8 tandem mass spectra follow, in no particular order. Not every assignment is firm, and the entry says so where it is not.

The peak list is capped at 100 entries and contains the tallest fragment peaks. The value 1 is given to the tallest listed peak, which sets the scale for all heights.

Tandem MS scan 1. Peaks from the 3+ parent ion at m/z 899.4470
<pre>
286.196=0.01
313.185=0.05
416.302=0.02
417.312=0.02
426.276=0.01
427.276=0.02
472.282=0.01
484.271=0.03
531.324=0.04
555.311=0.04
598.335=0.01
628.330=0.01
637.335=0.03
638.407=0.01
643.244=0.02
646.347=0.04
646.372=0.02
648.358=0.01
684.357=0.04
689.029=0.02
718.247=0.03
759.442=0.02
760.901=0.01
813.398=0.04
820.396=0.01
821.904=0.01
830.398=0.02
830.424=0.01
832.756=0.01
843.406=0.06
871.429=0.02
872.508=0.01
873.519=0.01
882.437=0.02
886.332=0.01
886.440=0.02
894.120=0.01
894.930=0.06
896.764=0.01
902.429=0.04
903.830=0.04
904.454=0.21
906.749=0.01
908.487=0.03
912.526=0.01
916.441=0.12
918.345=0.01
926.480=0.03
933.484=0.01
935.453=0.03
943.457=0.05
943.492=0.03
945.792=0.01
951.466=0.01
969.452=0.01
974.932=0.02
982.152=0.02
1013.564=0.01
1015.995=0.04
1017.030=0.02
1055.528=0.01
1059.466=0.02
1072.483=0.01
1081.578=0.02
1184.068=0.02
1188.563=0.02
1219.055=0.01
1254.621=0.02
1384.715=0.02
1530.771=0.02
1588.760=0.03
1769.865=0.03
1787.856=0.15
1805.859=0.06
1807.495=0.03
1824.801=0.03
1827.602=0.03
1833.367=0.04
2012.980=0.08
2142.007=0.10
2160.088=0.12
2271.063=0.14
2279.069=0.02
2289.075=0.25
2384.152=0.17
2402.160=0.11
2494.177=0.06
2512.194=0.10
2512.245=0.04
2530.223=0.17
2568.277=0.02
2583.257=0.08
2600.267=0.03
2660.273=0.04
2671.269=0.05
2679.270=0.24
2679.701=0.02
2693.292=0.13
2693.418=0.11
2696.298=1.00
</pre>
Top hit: IAQLEEELEEEQGNTELIN[-17.0265]DRLK
Estimated confidence: less likely
Could also be: IAQLEEELEEEQGN[-17.0265]TELINDRLK (less likely); IAQLEEELEEEQ[-17.0265]GNTELINDRLK (less likely)
Localization is not certain.
Fragment assignments under the best match: 313.185: b3 | 416.302: y3 | 426.276: b4 | 531.324: y4 | 555.311: b5 | 628.330: y5 | 684.357: b6 | 813.398: b7 | 908.487: b8-18 | 926.480: b8 | 933.484: y16-18^2 | 1055.528: b9 | 1184.068: y20-17^2 | 1219.055: b21^2 | 1824.801: b16-18 | 2012.980: y17 | 2142.007: y18 | 2271.063: y19 | 2384.152: y20 | 2494.177: y21-18 | 2512.194: y21 | 2583.257: y22

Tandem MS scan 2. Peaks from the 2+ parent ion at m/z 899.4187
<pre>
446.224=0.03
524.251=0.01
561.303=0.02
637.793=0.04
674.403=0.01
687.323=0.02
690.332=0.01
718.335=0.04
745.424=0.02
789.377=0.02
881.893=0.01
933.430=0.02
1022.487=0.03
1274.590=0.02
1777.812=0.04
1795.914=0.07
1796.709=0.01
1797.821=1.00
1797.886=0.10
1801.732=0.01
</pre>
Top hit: GYGFVH[+57.0215]FETQEAAER
Estimated confidence: about even
Fragment assignments: 524.251: b5 | 637.793: y10^2 | 687.323: y11^2 | 718.335: b6 | 789.377: y13^2 | 933.430: y8 | 1274.590: y10 | 1797.821: prec

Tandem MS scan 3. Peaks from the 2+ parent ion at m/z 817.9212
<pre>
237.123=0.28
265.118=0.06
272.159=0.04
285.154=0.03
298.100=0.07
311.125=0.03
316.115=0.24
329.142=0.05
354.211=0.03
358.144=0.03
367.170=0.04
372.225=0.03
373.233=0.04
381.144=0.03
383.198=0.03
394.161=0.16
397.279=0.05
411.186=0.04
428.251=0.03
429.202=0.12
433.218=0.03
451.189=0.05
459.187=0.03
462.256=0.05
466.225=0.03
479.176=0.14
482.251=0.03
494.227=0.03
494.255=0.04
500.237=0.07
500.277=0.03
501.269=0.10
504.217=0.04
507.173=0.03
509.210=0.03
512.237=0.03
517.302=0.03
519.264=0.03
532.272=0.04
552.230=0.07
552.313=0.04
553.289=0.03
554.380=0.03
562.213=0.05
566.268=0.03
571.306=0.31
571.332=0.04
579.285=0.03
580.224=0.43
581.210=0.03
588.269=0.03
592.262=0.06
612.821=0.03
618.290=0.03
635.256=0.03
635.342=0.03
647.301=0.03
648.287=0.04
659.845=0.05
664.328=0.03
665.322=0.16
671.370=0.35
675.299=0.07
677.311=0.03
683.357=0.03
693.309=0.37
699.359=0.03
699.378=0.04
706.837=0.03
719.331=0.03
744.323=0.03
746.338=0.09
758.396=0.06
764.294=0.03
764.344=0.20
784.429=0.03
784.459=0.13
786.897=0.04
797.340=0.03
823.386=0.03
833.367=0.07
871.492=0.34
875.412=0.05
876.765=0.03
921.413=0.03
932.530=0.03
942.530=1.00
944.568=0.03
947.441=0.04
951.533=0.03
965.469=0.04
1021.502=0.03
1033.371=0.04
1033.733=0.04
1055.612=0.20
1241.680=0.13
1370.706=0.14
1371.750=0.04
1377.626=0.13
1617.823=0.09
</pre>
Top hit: TYEE[+57.0215]IASLVAEQPK
Estimated confidence: more likely than not
Fragment assignments: 237.123: a2 | 265.118: b2 | 272.159: internal IAS | 316.115: internal EE[+57.0215] | 354.211: y3-18 | 372.225: y3 | 394.161: b3 | 411.186: internal EE[+57.0215]I-18 | 429.202: internal EE[+57.0215]I | 479.176: internal YEE[+57.0215] | 500.237: internal EE[+57.0215]IA | 501.269: y4 | 552.230: a4 | 562.213: b4-18 | 580.224: b4 | 592.262: internal YEE[+57.0215]I | 612.821: y11-17^2 | 671.370: y6 | 675.299: b5-18 | 693.309: b5 | 746.338: b6-18 | 758.396: y13-18^2 | 764.344: b6 | 784.459: y7 | 833.367: b7-18 | 871.492: y8 | 942.530: y9 | 1055.612: y10 | 1241.680: y11 | 1370.706: y12

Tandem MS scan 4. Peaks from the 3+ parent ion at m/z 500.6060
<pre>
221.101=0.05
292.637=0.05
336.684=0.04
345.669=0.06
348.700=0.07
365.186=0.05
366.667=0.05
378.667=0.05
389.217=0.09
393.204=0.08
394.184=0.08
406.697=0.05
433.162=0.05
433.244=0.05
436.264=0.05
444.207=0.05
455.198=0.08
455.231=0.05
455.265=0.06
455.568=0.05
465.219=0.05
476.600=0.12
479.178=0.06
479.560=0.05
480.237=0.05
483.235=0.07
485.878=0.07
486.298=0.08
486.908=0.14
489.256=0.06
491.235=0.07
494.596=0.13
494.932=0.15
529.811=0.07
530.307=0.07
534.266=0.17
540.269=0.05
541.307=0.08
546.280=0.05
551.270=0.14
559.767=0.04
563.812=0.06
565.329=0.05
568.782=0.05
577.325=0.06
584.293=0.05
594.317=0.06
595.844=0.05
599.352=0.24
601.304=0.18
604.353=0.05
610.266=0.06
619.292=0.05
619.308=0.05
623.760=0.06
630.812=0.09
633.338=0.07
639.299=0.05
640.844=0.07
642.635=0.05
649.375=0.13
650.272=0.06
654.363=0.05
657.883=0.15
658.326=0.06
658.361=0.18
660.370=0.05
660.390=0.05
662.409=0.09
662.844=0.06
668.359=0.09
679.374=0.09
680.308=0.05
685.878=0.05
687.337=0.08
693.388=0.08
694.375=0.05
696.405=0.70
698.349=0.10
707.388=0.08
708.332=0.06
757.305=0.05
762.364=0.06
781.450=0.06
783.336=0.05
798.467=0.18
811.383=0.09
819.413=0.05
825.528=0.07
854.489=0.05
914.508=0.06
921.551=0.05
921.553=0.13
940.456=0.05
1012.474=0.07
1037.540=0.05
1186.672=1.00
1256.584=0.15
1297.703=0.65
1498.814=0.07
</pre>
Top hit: GGAQGAHPKPPLQNK
Estimated confidence: almost certain
Formula: C65H106N22O19
Monoisotopic mass: 1498.8005 Da
Organism: Mus musculus
Residues the ladder does not order: A3-Q4, P8-K9, P11-L12, Q13-K15
Fragment assignments: 389.217: y3 | 394.184: internal QGAH | 494.932: prec-17^3 | 529.811: y9^2 | 565.329: y10^2 | 599.352: y5 | 679.374: y6-17 | 693.388: y13^2 | 696.405: y6 | 921.551: y8 | 1186.672: y11 | 1297.703: y12-17

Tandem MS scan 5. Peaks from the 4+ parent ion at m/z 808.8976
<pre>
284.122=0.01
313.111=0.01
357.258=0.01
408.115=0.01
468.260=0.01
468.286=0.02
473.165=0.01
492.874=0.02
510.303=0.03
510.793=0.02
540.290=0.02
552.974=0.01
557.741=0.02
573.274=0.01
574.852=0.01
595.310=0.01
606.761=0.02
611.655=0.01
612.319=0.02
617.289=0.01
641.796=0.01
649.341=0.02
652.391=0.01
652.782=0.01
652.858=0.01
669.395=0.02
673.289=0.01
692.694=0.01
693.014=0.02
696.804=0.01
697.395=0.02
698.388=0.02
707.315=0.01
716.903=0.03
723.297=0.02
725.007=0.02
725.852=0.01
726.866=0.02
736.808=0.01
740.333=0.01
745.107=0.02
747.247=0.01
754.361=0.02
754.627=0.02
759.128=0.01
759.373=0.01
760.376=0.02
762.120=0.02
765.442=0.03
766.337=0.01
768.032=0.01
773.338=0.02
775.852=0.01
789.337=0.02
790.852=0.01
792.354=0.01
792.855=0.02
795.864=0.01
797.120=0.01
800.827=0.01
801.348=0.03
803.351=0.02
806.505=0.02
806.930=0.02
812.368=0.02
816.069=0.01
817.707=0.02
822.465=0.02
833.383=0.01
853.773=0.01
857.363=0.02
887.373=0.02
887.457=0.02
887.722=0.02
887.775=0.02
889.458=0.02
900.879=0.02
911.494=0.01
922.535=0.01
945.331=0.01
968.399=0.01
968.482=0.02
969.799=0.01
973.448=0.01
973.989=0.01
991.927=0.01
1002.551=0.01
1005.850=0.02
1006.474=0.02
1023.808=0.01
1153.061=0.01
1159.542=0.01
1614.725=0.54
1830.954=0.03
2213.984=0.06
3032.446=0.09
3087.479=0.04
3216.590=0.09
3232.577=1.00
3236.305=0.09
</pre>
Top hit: SLENETLNKEEDC[+71.0371]HSPTSKPPKPDQPLK
Estimated confidence: less likely
Fragment assignments: 468.286: y4-17 | 510.303: y9^2 | 552.974: y15^3 | 649.341: y17^3 | 697.395: y6 | 716.903: y13^2 | 816.069: y21^3 | 853.773: y22^3 | 857.363: b14^2 | 887.457: y23^3 | 900.879: b15^2 | 922.535: y8 | 968.482: y25^3 | 1002.551: y9-17 | 1830.954: y16 | 2213.984: b19 | 3032.446: y26 | 3232.577: prec

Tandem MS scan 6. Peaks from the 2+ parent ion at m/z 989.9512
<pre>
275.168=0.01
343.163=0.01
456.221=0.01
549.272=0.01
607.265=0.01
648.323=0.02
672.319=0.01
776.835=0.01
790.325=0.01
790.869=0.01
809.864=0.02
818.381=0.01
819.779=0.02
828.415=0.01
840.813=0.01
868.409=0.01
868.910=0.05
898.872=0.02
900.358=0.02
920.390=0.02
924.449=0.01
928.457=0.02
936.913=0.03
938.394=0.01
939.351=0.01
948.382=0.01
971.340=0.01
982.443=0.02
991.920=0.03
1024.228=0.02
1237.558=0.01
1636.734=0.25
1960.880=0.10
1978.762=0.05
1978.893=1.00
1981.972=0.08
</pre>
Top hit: ENVPPGPEAC[+57.0215]SVH[+57.0215]QEGSK
Estimated confidence: less likely
Could also be: ENVPPGPEAC[+57.0215]SVHQE[+57.0215]GSK (less likely)
Localization is not certain.
Fragment assignments under the best match: 343.163: b3 | 809.864: y15-18^2 | 868.409: y16^2 | 928.457: y8 | 1237.558: b12 | 1636.734: y15 | 1978.893: prec

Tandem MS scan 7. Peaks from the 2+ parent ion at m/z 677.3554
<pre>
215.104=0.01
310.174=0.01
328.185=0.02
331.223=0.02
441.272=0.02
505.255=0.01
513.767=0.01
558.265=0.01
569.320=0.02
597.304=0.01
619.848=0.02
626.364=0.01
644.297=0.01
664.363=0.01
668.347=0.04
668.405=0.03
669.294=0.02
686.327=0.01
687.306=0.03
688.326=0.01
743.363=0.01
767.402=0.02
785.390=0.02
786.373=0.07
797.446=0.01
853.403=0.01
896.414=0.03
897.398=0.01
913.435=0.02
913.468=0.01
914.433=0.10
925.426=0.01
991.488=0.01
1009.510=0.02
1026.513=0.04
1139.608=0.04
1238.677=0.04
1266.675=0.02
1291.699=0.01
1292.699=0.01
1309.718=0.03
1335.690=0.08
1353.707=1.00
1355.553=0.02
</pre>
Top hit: DVLLQVE[-18.0106]DERR
Estimated confidence: about even
Could also be: DVLLQVED[-18.0106]ERR (less likely); DVLLQVEDE[-18.0106]RR (less likely)
Localization is not certain.
Organism: Mus musculus
Fragment assignments under the best match: 215.104: b2 | 310.174: b3-18 | 328.185: b3 | 331.223: y2 | 441.272: b4 | 505.255: y8-17^2 | 513.767: y8^2 | 558.265: y4-17 | 569.320: b5 | 619.848: y10^2 | 668.347: prec-18^2 | 668.405: b6 | 669.294: y5-17 | 686.327: y5 | 785.390: y6 | 896.414: y7-17 | 913.435: y7 | 1009.510: y8-17 | 1026.513: y8 | 1139.608: y9 | 1238.677: y10 | 1353.707: prec

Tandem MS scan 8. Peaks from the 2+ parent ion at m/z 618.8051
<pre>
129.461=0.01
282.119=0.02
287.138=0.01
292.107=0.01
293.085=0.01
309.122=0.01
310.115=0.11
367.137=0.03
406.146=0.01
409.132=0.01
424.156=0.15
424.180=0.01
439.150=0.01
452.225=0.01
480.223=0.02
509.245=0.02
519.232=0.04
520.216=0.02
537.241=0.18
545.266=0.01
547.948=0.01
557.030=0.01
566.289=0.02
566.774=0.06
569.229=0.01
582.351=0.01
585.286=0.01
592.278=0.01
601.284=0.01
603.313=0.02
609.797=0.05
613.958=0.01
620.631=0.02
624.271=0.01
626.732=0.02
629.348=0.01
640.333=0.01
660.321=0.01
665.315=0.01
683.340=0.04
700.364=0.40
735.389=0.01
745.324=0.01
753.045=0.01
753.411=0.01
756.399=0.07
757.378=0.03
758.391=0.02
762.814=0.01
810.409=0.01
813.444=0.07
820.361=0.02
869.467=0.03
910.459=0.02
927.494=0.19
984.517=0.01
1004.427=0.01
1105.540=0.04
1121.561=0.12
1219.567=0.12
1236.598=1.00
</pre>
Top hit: DH[+57.0215]NIPGELER
Estimated confidence: more likely than not
Fragment assignments: 282.119: a2 | 287.138: y2-17 | 292.107: b2-18 | 310.115: b2 | 406.146: b3-18 | 424.156: b3 | 509.245: a4 | 519.232: b4-18 | 520.216: b4-17 | 537.241: b4 | 603.313: y5 | 609.797: prec-18^2 | 683.340: y6-17 | 700.364: y6 | 813.444: y7 | 820.361: b7 | 910.459: y8-17 | 927.494: y8 | 1121.561: y9 | 1236.598: prec

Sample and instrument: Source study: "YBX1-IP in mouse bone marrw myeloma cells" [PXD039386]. Sample: Mus musculus. The sample: material: bone marrow myeloma cells; treatment: immunoprecipitation with anti-YBX1 antibody; extract: YBX1 immunoprecipitate, in-gel trypsin digest. The proteins had been digested by trypsin. These are CID spectra acquired on Q Exactive HF.